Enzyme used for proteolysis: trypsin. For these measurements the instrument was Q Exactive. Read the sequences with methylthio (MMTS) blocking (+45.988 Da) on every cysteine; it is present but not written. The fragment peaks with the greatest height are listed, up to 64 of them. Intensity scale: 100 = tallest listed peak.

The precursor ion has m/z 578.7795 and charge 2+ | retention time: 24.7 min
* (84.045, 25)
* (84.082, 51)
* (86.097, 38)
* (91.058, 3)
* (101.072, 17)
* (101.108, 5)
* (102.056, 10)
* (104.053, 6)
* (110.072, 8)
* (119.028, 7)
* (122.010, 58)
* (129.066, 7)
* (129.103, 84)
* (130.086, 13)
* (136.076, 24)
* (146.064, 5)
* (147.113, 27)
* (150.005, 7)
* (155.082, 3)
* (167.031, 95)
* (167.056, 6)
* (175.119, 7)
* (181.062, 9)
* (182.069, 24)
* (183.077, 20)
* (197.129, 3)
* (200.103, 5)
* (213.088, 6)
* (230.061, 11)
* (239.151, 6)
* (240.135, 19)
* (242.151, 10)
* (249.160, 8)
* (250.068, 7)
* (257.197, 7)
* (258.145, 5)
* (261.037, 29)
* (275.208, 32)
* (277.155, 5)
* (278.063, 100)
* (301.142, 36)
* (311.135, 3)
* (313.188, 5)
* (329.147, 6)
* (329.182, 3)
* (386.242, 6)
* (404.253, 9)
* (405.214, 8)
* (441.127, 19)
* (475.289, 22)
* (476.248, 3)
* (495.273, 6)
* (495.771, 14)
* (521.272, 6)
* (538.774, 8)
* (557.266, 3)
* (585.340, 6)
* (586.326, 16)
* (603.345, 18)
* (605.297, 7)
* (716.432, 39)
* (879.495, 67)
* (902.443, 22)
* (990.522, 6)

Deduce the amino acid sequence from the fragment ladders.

Neutral precursor mass: 1155.544 Da, from m/z 578.7795 at charge 2+.

From the C-terminus, the y series, with water plus one proton (19.018) as its origin:
y1 147.113: +128.095 = K
y2 275.208: +128.095 = K
y3 404.253: +129.045 = E
y4 475.289: +71.036 = A
y5 603.345: +128.056 = Q
y6 716.432: +113.087 = L/I
y7 879.495: +163.063 = Y
Beyond the last y ion, up to the whole peptide (MH+): 277.06 = tentatively C(+45.99) + Q, order unknown

b series, reading in from the N-terminus, initial value a proton (1.007):
b2 278.063: +277.056 = tentatively C(+45.99) + Q, order unknown
b3 441.127: +163.064 = Y

What the steps support is [277.056]YLQAEKK; they leave the rest open. Read L as L or I.

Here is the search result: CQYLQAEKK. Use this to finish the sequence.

Gap 277.056 -> C[Methylthio]Q (277.055)
Peptide mass: 1155.542 Da (calculated).

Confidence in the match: 99%
Peak labels: 147.11 -> y1, 275.21 -> y2, 404.25 -> y3, 475.29 -> y4, 603.35 -> y5, 716.43 -> y6, 879.50 -> y7, 278.06 -> b2, 441.13 -> b3, 129.10 -> y1-H2O, 130.09 -> y1-NH3, 257.20 -> y2-H2O, 386.24 -> y3-H2O, 585.34 -> y5-H2O, 586.33 -> y5-NH3, 990.52 -> y8-NH3, 495.27 -> y8-H2O 2+, 495.77 -> y8-NH3 2+, 261.04 -> b2-NH3, 122.01 -> a1, 250.07 -> a2, 200.10 -> int. QA, 240.14 -> int. EK-H2O, 242.15 -> int. LQ, 249.16 -> int. YL-CO, 258.15 -> int. EK, 277.16 -> int. YL, 311.14 -> int. QAE-H2O, 313.19 -> int. LQA, 329.15 -> int. QAE, 329.18 -> int. AEK, 405.21 -> int. QYL, 476.25 -> int. YLQA, 84.05 -> imm(E-H2O), 84.08 -> imm(K-NH3), 86.10 -> imm(L/I), 101.07 -> imm(Q), 101.11 -> imm(K), 102.06 -> imm(E), 136.08 -> imm(Y)